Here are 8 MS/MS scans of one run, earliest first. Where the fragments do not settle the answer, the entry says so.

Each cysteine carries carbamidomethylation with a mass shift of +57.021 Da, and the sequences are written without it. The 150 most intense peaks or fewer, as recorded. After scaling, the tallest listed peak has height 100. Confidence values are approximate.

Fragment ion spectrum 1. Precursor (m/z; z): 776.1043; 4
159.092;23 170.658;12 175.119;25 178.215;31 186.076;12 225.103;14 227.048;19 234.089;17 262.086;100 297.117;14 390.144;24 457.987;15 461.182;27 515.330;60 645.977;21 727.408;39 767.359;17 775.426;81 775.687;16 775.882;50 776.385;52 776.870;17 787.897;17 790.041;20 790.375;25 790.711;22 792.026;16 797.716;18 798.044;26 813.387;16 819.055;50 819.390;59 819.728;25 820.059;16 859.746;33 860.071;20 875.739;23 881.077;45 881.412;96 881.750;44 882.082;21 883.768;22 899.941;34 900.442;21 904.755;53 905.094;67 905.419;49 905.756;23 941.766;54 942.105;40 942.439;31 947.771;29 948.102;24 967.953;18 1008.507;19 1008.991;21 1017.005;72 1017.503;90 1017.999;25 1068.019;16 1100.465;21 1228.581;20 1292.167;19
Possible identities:
* TCQAWSSM(+15.99)TPHSHSRTPENYPN(+0.98)GGLIR (prob. 60%)
* TCQAW(+15.99)SSMTPHSHSRTPENYPN(+0.98)GGLIR (prob. 30%)
Too few site-determining ions to place the modification firmly.
Peaks accounted for (first sequence):
| m/z | ion |
|---|---|
| 175.119 | y1 |
| 515.330 | y5 |
| 727.408 | y7 |
| 787.897 | y14++ |
| 899.941 | y16++ |
| 645.977 | y17+++ |
| 1017.005 | y18++ |
| 790.041 | y21+++ |
| 819.055 | y22+++ |
| 881.077 | y23+++ |
| 904.755 | y24+++ |
| 262.086 | b2 |
| 390.144 | b3 |
| 461.182 | b4 |
| 234.089 | a2 |
| 159.092 | imm(W) |
| 790.375 | y21+++ isotope |
| 790.711 | y21+++ 2nd isotope |
| 819.390 | y22+++ isotope |
| 819.728 | y22+++ 2nd isotope |
| 820.059 | y22+++ 3rd isotope |
| 881.412 | y23+++ isotope |
| 881.750 | y23+++ 2nd isotope |
| 882.082 | y23+++ 3rd isotope |
| 900.442 | y16++ isotope |
| 905.094 | y24+++ isotope |
| 1017.503 | y18++ isotope |
| 1017.999 | y18++ 2nd isotope |

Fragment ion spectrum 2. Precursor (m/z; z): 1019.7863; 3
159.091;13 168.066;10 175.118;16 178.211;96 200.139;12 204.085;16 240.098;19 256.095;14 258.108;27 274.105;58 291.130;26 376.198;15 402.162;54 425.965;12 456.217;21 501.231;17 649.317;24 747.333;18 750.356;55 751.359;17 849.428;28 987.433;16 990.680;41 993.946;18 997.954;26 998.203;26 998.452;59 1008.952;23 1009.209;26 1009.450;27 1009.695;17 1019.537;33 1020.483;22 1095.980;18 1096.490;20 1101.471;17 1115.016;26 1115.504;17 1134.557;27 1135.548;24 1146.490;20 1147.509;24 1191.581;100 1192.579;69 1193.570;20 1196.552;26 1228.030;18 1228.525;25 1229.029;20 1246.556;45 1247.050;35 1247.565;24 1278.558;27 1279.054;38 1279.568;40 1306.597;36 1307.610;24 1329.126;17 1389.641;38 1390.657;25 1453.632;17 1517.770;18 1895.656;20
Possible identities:
* SGEQVTYTCATNYKM(+15.99)DGPSTVTCINSR at M+1 (prob. 99%)
Peaks accounted for:
| m/z | ion |
|---|---|
| 175.118 | y1 |
| 376.198 | y3 |
| 649.317 | y5 |
| 750.356 | y6 |
| 849.428 | y7 |
| 1134.557 | y10 |
| 1191.581 | y11 |
| 1306.597 | y12 |
| 1453.632 | y13 |
| 1095.980 | y19++ |
| 1146.490 | y20++ |
| 1228.030 | y21++ |
| 1278.558 | y22++ |
| 274.105 | b3 |
| 402.162 | b4 |
| 501.231 | b5 |
| 1389.641 | y13-CH4SO |
| 1246.556 | y22-CH4SO++ |
| 256.095 | b3-H2O |
| 747.333 | b7-H2O |
| 240.098 | EQ-H2O internal |
| 258.108 | EQ internal |
| 751.359 | y6 isotope |
| 1096.490 | y19++ isotope |
| 1192.579 | y11 isotope |
| 1228.525 | y21++ isotope |
| 1229.029 | y21++ 2nd isotope |
| 1247.050 | y22-CH4SO++ isotope |
| 1279.054 | y22++ isotope |
| 1307.610 | y12 isotope |

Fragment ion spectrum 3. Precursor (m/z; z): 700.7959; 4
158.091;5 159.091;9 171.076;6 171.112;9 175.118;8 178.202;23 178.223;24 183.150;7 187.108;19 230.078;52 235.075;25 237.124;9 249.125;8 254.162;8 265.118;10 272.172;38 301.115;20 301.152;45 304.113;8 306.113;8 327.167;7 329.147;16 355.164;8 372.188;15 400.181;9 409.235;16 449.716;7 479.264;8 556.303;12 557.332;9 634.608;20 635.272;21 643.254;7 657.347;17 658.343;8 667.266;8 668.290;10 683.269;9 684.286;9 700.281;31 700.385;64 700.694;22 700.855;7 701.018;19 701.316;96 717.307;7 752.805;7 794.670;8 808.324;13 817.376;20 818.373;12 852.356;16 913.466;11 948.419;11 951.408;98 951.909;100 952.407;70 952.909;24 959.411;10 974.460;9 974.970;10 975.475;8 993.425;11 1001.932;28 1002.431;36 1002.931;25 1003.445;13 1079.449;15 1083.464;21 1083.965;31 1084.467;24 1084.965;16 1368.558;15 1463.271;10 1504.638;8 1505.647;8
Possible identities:
* GGDVASM(+15.99)YTPTAQHCQMMCTFHPR at M+1 (prob. 99%)
Peaks accounted for:
| m/z | ion |
|---|---|
| 175.118 | y1 |
| 272.172 | y2 |
| 409.235 | y3 |
| 556.303 | y4 |
| 657.347 | y5 |
| 817.376 | y6 |
| 948.419 | y7 |
| 1079.449 | y8 |
| 684.286 | y10++ |
| 752.805 | y11++ |
| 852.356 | y13++ |
| 951.408 | y15++ |
| 634.608 | y15+++ |
| 1001.932 | y16++ |
| 668.290 | y16+++ |
| 1083.464 | y17++ |
| 230.078 | b3 |
| 329.147 | b4 |
| 400.181 | b5 |
| 158.091 | y1-NH3 |
| 254.162 | y2-H2O |
| 808.324 | y12-NH3++ |
| 993.425 | y16-NH3++ |
| 301.152 | a4 |
| 372.188 | a5 |
| 171.112 | VA internal |
| 235.075 | SM(+15.99) internal |
| 237.124 | YT-CO internal |
| 249.125 | TF internal |
| 265.118 | YT internal |
| 306.113 | ASM(+15.99) internal |
| 818.373 | y6 isotope |
| 951.909 | y15++ isotope |
| 952.407 | y15++ 2nd isotope |
| 952.909 | y15++ 3rd isotope |
| 1002.431 | y16++ isotope |
| 1002.931 | y16++ 2nd isotope |
| 1083.965 | y17++ isotope |
| 1084.467 | y17++ 2nd isotope |
| 1084.965 | y17++ 3rd isotope |

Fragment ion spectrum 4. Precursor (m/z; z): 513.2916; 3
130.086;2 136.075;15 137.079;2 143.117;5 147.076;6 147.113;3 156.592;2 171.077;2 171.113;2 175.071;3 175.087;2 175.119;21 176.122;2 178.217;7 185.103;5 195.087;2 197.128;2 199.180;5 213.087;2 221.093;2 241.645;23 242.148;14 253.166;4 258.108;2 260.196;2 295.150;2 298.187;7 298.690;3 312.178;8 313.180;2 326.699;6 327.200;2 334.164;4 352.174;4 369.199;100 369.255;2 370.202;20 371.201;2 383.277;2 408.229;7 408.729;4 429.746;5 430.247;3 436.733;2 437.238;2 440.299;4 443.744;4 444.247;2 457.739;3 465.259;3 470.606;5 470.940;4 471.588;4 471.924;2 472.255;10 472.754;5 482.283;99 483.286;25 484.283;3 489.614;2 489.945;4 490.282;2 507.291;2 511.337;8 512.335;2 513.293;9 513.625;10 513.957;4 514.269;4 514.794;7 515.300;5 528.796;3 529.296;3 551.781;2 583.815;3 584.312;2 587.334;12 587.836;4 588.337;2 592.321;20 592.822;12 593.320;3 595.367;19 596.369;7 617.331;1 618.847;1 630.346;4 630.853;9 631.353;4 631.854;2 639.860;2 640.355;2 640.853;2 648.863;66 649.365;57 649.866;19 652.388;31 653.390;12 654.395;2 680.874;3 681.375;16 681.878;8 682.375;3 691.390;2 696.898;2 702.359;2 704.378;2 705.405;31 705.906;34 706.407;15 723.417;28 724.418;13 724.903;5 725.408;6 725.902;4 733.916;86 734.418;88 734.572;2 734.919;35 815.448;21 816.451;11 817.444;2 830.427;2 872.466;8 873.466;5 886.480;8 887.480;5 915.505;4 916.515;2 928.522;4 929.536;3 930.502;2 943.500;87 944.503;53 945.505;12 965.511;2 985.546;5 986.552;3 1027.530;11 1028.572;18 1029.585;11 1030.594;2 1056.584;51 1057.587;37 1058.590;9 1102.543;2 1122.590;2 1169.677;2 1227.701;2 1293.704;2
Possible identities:
* AGLLRPDYGLLGHR (prob. 75%)
Peaks accounted for:
| m/z | ion |
|---|---|
| 175.119 | y1 |
| 312.178 | y2 |
| 156.592 | y2++ |
| 369.199 | y3 |
| 185.103 | y3++ |
| 482.283 | y4 |
| 241.645 | y4++ |
| 595.367 | y5 |
| 298.187 | y5++ |
| 652.388 | y6 |
| 326.699 | y6++ |
| 815.448 | y7 |
| 408.229 | y7++ |
| 1027.530 | y9 |
| 592.321 | y10++ |
| 648.863 | y11++ |
| 705.405 | y12++ |
| 470.606 | y12+++ |
| 733.916 | y13++ |
| 489.614 | y13+++ |
| 511.337 | b5 |
| 723.417 | b7 |
| 886.480 | b8 |
| 443.744 | b8++ |
| 943.500 | b9 |
| 472.255 | b9++ |
| 1056.584 | b10 |
| 528.796 | b10++ |
| 1169.677 | b11 |
| 295.150 | y2-NH3 |
| 352.174 | y3-NH3 |
| 465.259 | y4-NH3 |
| 639.860 | y11-H2O++ |
| 640.355 | y11-NH3++ |
| 696.898 | y12-NH3++ |
| 724.903 | y13-H2O++ |
| 725.408 | y13-NH3++ |
| 915.505 | a9 |
| 507.291 | parent-H2O+++ |
| 513.293 | parent+++ |
| 143.117 | GL-CO internal |
| 171.113 | GL internal |
| 195.087 | GH internal |
| 213.087 | PD internal |
| 221.093 | YG internal |
| 383.277 | LLR internal |
| 440.299 | GLLR internal |
| 136.075 | imm(Y) |
| 137.079 | imm(Y) isotope |
| 176.122 | y1 isotope |
| 242.148 | y4++ isotope |
| 298.690 | y5++ isotope |
| 313.180 | y2 isotope |
| 327.200 | y6++ isotope |
| 370.202 | y3 isotope |
| 408.729 | y7++ isotope |
| 444.247 | b8++ isotope |
| 470.940 | y12+++ isotope |
| 472.754 | b9++ isotope |
| 483.286 | y4 isotope |
| 489.945 | y13+++ isotope |
| 490.282 | y13+++ 2nd isotope |
| 513.625 | parent+++ isotope |
| 513.957 | parent+++ 2nd isotope |
| 529.296 | b10++ isotope |
| 592.822 | y10++ isotope |
| 593.320 | y10++ 2nd isotope |
| 596.369 | y5 isotope |
| 640.853 | y11-NH3++ isotope |
| 649.365 | y11++ isotope |
| 649.866 | y11++ 2nd isotope |
| 653.390 | y6 isotope |
| 654.395 | y6 2nd isotope |
| 705.906 | y12++ isotope |
| 706.407 | y12++ 2nd isotope |
| 724.418 | b7 isotope |
| 734.418 | y13++ isotope |
| 734.919 | y13++ 2nd isotope |
| 816.451 | y7 isotope |
| 887.480 | b8 isotope |
| 916.515 | a9 isotope |
| 944.503 | b9 isotope |
| 945.505 | b9 2nd isotope |
| 1057.587 | b10 isotope |
| 1058.590 | b10 2nd isotope |

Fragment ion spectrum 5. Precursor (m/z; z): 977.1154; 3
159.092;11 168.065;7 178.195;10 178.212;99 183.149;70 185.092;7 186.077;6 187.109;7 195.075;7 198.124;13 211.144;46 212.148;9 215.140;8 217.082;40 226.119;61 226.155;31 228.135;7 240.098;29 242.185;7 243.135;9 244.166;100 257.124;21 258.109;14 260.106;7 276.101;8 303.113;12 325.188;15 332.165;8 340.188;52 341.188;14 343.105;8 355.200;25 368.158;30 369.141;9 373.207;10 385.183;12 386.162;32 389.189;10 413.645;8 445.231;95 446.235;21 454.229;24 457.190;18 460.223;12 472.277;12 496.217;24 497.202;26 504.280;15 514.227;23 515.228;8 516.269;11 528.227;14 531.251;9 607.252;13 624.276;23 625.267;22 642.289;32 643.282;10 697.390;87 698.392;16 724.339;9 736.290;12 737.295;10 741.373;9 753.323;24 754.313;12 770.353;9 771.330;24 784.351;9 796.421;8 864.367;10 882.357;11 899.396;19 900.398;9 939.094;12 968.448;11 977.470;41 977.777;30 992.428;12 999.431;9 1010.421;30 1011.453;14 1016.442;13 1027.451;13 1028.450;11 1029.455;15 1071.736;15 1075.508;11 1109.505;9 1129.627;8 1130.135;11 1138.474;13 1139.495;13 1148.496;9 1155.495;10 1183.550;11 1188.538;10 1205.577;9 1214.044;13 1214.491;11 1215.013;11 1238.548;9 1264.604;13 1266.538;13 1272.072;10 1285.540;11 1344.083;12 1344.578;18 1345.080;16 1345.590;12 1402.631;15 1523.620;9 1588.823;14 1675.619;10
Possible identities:
* EQQQQEQQQEQQQEQVQM(+15.99)LAPLES at M+1 (prob. 90%)
Peaks accounted for:
| m/z | ion |
|---|---|
| 445.231 | y4 |
| 516.269 | y5 |
| 258.109 | b2 |
| 514.227 | b4 |
| 642.289 | b5 |
| 771.330 | b6 |
| 899.396 | b7 |
| 1027.451 | b8 |
| 1155.495 | b9 |
| 217.082 | y2-H2O |
| 240.098 | b2-H2O |
| 368.158 | b3-H2O |
| 369.141 | b3-NH3 |
| 496.217 | b4-H2O |
| 497.202 | b4-NH3 |
| 624.276 | b5-H2O |
| 625.267 | b5-NH3 |
| 753.323 | b6-H2O |
| 754.313 | b6-NH3 |
| 882.357 | b7-NH3 |
| 1010.421 | b8-NH3 |
| 1138.474 | b9-NH3 |
| 1266.538 | b10-H2O |
| 1523.620 | b12-NH3 |
| 332.165 | M(+15.99)LA internal |
| 340.188 | PLE internal |
| 385.183 | QQQ internal |
| 389.189 | QM(+15.99)L internal |
| 460.223 | QM(+15.99)LA internal |
| 341.188 | PLE internal isotope |
| 446.235 | y4 isotope |
| 515.228 | b4 isotope |
| 900.398 | b7 isotope |
| 1028.450 | b8 isotope |

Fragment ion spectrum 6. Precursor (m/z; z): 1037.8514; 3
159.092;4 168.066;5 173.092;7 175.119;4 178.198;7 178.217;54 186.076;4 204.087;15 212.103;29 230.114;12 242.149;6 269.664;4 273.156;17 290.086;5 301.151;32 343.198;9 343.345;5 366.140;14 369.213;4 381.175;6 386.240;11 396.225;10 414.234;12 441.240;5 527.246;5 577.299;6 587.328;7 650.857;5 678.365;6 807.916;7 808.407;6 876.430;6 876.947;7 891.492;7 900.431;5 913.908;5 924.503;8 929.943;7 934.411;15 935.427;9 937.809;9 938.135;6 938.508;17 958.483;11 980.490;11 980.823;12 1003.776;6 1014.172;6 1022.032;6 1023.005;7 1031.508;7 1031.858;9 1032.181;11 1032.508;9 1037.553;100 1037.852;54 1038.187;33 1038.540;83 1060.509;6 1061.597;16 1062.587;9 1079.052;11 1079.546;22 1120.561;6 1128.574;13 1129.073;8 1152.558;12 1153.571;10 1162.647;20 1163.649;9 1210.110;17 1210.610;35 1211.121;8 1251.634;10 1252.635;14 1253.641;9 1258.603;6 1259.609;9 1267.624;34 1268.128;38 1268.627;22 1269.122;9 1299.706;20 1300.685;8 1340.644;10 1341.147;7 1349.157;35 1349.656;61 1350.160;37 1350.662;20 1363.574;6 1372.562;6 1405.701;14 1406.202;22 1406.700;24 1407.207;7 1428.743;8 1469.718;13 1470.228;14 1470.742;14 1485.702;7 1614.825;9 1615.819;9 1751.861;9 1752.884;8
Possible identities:
* ATGALYDYVNKYHWEHTGLTLREASSK at M+1 (prob. 99%)
Peaks accounted for:
| m/z | ion |
|---|---|
| 891.492 | y8 |
| 1061.597 | y10 |
| 1162.647 | y11 |
| 1299.706 | y12 |
| 1428.743 | y13 |
| 1614.825 | y14 |
| 807.916 | y14++ |
| 1022.032 | y17++ |
| 1079.052 | y18++ |
| 1128.574 | y19++ |
| 1210.110 | y20++ |
| 1267.624 | y21++ |
| 1349.157 | y22++ |
| 1405.701 | y23++ |
| 1469.718 | y25++ |
| 173.092 | b2 |
| 230.114 | b3 |
| 301.151 | b4 |
| 414.234 | b5 |
| 577.299 | b6 |
| 1340.644 | y22-NH3++ |
| 212.103 | b3-H2O |
| 396.225 | b5-H2O |
| 273.156 | a4 |
| 386.240 | a5 |
| 1031.508 | parent-H2O+++ |
| 242.149 | GAL internal |
| 343.198 | TGAL internal |
| 159.092 | imm(W) |
| 1079.546 | y18++ isotope |
| 1129.073 | y19++ isotope |
| 1163.649 | y11 isotope |
| 1210.610 | y20++ isotope |
| 1211.121 | y20++ 2nd isotope |
| 1268.128 | y21++ isotope |
| 1268.627 | y21++ 2nd isotope |
| 1269.122 | y21++ 3rd isotope |
| 1341.147 | y22-NH3++ isotope |
| 1349.656 | y22++ isotope |
| 1350.160 | y22++ 2nd isotope |
| 1350.662 | y22++ 3rd isotope |
| 1406.202 | y23++ isotope |
| 1406.700 | y23++ 2nd isotope |
| 1407.207 | y23++ 3rd isotope |
| 1470.228 | y25++ isotope |
| 1470.742 | y25++ 2nd isotope |
| 1615.819 | y14 isotope |

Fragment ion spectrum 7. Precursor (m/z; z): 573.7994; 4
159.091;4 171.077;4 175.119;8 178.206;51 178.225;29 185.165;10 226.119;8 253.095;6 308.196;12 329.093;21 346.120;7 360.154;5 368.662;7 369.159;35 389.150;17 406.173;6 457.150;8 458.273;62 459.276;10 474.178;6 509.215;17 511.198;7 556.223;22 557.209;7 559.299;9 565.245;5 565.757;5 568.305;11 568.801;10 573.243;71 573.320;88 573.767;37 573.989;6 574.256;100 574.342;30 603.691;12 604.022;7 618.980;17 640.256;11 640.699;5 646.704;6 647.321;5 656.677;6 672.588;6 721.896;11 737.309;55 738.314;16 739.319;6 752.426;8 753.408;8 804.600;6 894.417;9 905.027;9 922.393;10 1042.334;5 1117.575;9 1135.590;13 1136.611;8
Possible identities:
* HLHGPPLPQGTPPLLPMSCSR (prob. 90%)
Peaks accounted for:
| m/z | ion |
|---|---|
| 175.119 | y1 |
| 509.215 | y4 |
| 640.256 | y5 |
| 737.309 | y6 |
| 369.159 | y6++ |
| 752.426 | b7 |
| 568.305 | b11++ |
| 721.896 | b14++ |
| 360.154 | y6-H2O++ |
| 559.299 | b11-H2O++ |
| 308.196 | PPL internal |
| 738.314 | y6 isotope |
| 739.319 | y6 2nd isotope |

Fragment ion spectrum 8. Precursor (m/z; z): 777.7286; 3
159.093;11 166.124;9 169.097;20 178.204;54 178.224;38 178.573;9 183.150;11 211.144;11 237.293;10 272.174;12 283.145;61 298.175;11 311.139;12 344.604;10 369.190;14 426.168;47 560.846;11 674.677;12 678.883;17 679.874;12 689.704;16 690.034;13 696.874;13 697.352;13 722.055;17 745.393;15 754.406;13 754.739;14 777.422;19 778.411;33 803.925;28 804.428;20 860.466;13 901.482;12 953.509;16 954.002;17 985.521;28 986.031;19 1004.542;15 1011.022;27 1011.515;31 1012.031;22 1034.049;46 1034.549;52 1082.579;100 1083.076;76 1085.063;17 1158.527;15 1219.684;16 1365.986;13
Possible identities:
* YFDWISYHVGRPLISQHNV (prob. 90%)
Peaks accounted for:
| m/z | ion |
|---|---|
| 369.190 | y3 |
| 697.352 | y6 |
| 1219.684 | y11 |
| 678.883 | y12++ |
| 803.925 | y14++ |
| 860.466 | y15++ |
| 953.509 | y16++ |
| 1011.022 | y17++ |
| 311.139 | b2 |
| 426.168 | b3 |
| 283.145 | a2 |
| 159.093 | imm(W) |
| 804.428 | y14++ isotope |
| 1011.515 | y17++ isotope |

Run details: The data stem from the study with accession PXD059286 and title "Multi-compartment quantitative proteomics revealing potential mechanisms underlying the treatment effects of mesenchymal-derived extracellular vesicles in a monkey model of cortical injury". Species: Macaca mulatta. Experimental condition: material: depleted plasma; health: cortical injury of primary motor cortex; time: 14 days after injury (before second infusion). Protease: trypsin. How were the spectra acquired? On Orbitrap Fusion Lumos, using HCD.